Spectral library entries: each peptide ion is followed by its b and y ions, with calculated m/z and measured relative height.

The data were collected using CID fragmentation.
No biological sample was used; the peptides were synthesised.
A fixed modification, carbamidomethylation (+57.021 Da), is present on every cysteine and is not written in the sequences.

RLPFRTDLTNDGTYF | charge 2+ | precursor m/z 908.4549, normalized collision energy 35
270.192, Intensität 1 = b2+
329.150, Intensität 1 = y2+
367.245, Intensität 1 = b3+
430.197, Intensität 1 = y3+
443.748, Intensität 10 = b7++
487.219, Intensität 1 = y4+
500.290, Intensität 1 = b8++
514.314, Intensität 1 = b4+
550.814, Intensität 1 = b9++
602.246, Intensität 1 = y5+
651.802, Intensität 1 = y11++
665.349, Intensität 100 = b11++
670.415, Intensität 2 = b5+
693.860, Intensität 1 = b12++
716.289, Intensität 1 = y6+
725.336, Intensität 3 = y12++
744.384, Intensität 3 = b13++
771.462, Intensität 1 = b6+
773.862, Intensität 2 = y13++
817.336, Intensität 2 = y7+
825.915, Intensität 9 = b14++
830.404, Intensität 1 = y14++
886.489, Intensität 28 = b7+
930.420, Intensität 2 = y8+
999.573, Intensität 1 = b8+
1100.621, Intensität 1 = b9+
1146.495, Intensität 1 = y10+
1214.664, Intensität 1 = b10+
1302.596, Intensität 1 = y11+
1329.691, Intensität 1 = b11+
1386.712, Intensität 1 = b12+
1449.664, Intensität 1 = y12+
1546.717, Intensität 2 = y13+
1659.801, Intensität 1 = y14+

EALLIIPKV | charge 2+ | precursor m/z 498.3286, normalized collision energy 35
201.087, Intensität 2 = b2+
246.181, Intensität 3 = y2+
285.205, Intensität 1 = y5++
314.171, Intensität 5 = b3+
341.747, Intensität 1 = y6++
343.234, Intensität 45 = y3+
398.289, Intensität 3 = y7++
427.255, Intensität 7 = b4+
433.807, Intensität 1 = y8++
439.789, Intensität 2 = b8++
456.318, Intensität 100 = y4+
540.339, Intensität 10 = b5+
569.402, Intensität 32 = y5+
653.423, Intensität 10 = b6+
682.486, Intensität 10 = y6+
750.476, Intensität 1 = b7+
795.570, Intensität 4 = y7+
866.607, Intensität 1 = y8+
878.571, Intensität 1 = b8+

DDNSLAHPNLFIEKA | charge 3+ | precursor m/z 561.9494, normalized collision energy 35
174.100, Intensität 1 = y3++
218.150, Intensität 3 = y2+
231.061, Intensität 12 = b2+
304.176, Intensität 2 = y5++
345.104, Intensität 4 = b3+
347.193, Intensität 3 = y3+
377.162, Intensität 2 = b7++
425.688, Intensität 3 = b8++
432.136, Intensität 10 = b4+
460.277, Intensität 8 = y4+
466.266, Intensität 15 = y8++
534.795, Intensität 29 = y9++
539.252, Intensität 21 = b10++
545.220, Intensität 41 = b5+
570.314, Intensität 55 = y10++
607.345, Intensität 9 = y5+
616.257, Intensität 6 = b6+
626.856, Intensität 40 = y11++
669.328, Intensität 11 = b12++
670.372, Intensität 56 = y12++
720.429, Intensität 30 = y6+
727.394, Intensität 100 = y13++
733.849, Intensität 7 = b13++
753.316, Intensität 5 = b7+
784.907, Intensität 4 = y14++
797.897, Intensität 16 = b14++
834.472, Intensität 2 = y7+
850.369, Intensität 2 = b8+
931.525, Intensität 8 = y8+
964.412, Intensität 2 = b9+
1068.584, Intensität 1 = y9+
1077.496, Intensität 1 = b10+
1139.621, Intensität 1 = y10+
1224.564, Intensität 1 = b11+
1466.691, Intensität 1 = b13+

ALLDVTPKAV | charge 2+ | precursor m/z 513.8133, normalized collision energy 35
185.128, Intensität 32 = b2+
189.123, Intensität 4 = y2+
258.163, Intensität 1 = y5++
298.213, Intensität 23 = b3+
307.697, Intensität 1 = y6++
317.218, Intensität 20 = y3+
365.211, Intensität 1 = y7++
413.239, Intensität 40 = b4+
414.271, Intensität 100 = y4+
419.755, Intensität 1 = b8++
421.753, Intensität 59 = y8++
455.274, Intensität 21 = b9++
478.295, Intensität 6 = y9++
512.308, Intensität 1 = b5+
515.319, Intensität 1 = y5+
613.356, Intensität 58 = b6+
614.387, Intensität 62 = y6+
710.408, Intensität 2 = b7+
729.414, Intensität 88 = y7+
838.503, Intensität 12 = b8+
842.498, Intensität 82 = y8+
909.540, Intensität 28 = b9+
955.582, Intensität 1 = y9+